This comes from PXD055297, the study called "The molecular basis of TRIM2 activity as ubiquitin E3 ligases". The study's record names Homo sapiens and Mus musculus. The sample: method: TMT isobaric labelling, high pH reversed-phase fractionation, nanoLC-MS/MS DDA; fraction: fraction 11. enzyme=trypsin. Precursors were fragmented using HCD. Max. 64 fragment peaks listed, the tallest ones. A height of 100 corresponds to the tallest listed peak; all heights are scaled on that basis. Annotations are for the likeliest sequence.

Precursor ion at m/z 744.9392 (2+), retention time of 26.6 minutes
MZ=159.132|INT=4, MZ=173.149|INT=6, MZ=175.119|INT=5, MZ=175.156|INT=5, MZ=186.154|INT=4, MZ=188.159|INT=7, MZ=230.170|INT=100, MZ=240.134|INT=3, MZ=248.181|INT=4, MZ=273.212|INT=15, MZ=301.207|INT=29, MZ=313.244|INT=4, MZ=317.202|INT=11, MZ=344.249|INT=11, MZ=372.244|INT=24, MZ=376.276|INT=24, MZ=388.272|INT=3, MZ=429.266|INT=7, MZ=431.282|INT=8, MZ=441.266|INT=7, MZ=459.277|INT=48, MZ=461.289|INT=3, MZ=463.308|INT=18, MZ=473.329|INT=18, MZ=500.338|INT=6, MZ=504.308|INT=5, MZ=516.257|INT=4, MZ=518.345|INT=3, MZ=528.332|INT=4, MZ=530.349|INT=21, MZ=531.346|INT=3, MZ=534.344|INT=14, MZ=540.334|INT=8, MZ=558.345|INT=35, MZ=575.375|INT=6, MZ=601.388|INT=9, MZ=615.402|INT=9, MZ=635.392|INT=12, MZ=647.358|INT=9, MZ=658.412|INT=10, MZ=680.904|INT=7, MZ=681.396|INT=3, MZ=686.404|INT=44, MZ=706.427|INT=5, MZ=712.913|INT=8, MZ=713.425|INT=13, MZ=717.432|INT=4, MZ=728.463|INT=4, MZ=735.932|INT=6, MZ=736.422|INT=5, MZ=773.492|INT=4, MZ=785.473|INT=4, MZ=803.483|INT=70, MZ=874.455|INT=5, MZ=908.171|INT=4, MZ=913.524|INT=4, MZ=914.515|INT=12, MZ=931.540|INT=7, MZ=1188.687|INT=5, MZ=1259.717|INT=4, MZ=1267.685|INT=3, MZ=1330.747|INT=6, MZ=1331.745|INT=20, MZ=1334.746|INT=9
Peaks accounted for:
ion	m/z
y1	376.276
y2	463.308
y3	534.344
y4	635.392
y5	706.427
y6	803.483
y7	931.540
y10	1188.687
b1	301.207
b2	372.244
b3	459.277
b4	558.345
b5	686.404
y6-H2O	785.473
y7-H2O	913.524
y7-NH3	914.515
b3-H2O	441.266
b4-H2O	540.334
a1	273.212
a2	344.249
a3	431.282
a4	530.349
a5	658.412
p-H2O++	735.932
tag ion	230.170
Ranked matches:
1. (+229.16)-AASVQPATASK(+229.16)	0.90
Chemical formula: C59[13C]8H115N15[15N]2O20
Calculated monoisotopic mass: 1487.8713 Da
Precursor mass error: -5.0 ppm
Intensity explained: 69%
Backbone bonds with an ion: 10 of 10
From protein: Protein piccolo (Pclo, Q9QYX7)
Location: 606-616
Organism: Mus musculus
Precursor neutral mass: 1487.864 Da
Order not fixed by the main ion series: none